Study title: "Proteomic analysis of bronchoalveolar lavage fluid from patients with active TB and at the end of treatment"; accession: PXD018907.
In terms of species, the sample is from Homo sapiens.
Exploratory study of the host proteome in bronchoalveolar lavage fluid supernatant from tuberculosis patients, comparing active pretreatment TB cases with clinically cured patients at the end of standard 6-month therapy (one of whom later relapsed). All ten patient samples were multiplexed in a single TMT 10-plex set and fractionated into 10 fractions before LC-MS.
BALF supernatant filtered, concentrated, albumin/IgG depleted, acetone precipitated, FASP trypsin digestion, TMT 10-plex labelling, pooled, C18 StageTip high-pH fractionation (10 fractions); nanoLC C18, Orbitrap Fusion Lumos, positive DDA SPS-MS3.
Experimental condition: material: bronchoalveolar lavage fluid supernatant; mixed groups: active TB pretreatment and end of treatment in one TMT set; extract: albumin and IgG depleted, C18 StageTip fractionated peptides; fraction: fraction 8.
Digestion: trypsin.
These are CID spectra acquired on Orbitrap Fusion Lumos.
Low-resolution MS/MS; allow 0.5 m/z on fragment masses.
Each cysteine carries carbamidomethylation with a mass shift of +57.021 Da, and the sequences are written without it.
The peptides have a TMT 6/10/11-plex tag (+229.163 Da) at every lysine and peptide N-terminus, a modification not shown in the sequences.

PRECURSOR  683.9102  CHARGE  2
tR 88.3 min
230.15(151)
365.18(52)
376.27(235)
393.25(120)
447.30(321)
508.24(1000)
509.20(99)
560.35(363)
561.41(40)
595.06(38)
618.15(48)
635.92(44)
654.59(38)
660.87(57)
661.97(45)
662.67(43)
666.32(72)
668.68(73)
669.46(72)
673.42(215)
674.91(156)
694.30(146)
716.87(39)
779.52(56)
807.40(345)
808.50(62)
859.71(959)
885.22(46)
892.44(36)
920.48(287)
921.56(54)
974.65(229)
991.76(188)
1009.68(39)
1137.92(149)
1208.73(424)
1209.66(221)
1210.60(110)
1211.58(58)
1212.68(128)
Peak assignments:
y1	376.27
y2	447.30
y3	560.35
y4	673.42
y5	859.71
y6	974.65
b1	393.25
b2	508.24
b3	694.30
b4	807.40
b5	920.48
a1	365.18
a3	666.32
a5	892.44
precursor-H2O 2+	674.91
b2 M+1	509.20
y3 M+1	561.41
b4 M+1	808.50
b5 M+1	921.56
Top hit: YDWLLAK (secure, 99%)
Chemical formula: C61[13C]8H105N11[15N]2O15
Calculated mass: 1365.8062 Da
Explained intensity: 70%
From protein: Polyunsaturated fatty acid 5-lipoxygenase (ALOX5, P09917)
Protein positions: 346-352
Order not shown by the fragments: none